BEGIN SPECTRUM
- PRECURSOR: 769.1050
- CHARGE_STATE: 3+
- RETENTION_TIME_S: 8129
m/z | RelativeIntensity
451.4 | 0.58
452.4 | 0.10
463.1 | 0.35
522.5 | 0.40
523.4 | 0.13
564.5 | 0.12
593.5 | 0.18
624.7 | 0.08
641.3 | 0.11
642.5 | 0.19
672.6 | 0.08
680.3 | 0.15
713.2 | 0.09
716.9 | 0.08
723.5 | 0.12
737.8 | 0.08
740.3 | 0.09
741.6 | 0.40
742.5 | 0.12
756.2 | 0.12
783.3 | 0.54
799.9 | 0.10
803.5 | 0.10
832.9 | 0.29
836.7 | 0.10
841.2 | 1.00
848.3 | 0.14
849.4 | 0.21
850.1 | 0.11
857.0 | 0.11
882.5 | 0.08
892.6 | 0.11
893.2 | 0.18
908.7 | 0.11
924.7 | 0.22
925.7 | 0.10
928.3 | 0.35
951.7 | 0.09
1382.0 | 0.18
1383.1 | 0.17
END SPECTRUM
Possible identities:
  SSLVGVVVPDTDVLPSFAAK[+304.2071]	90%
Chemical formula: C99[13C]7H174N22[15N]2O32 | Mass error: +1.3 ppm | Organism: Homo sapiens | Neutral mass: 2304.293 Da | Order taken from the database: S1-V7, P9-L14, S16-F17
Fragment ions:
| m/z | ion |
|---|---|
| 451.4 | y1 |
| 452.4 | y1 13C |
| 463.1 | y6^2 |
| 522.5 | y2 |
| 523.4 | y2 13C |
| 593.5 | y3 |
| 642.5 | b7 |
| 723.5 | b8-18 or y4-17 |
| 740.3 | b15^2 |
| 741.6 | b8 |
| 742.5 | b8 13C |
| 783.3 | y12^2 |
| 832.9 | y13^2 |
| 848.3 | b17-18^2 |
| 857.0 | b17^2 |
| 892.6 | b18^2 |
| 924.7 | y6 |
| 925.7 | y6 13C |
| 928.3 | b19^2 |
| 1382.0 | b14 |
| 1383.1 | b14 13C |

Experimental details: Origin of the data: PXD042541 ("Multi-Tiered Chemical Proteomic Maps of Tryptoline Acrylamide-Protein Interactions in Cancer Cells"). Sample source (organism): Homo sapiens. Sample details: strain: Ramos; material: cells. Proteins were cut into peptides with trypsin. MS/MS fragmentation: CID. The fragment scans are low resolution (about ±0.5 m/z).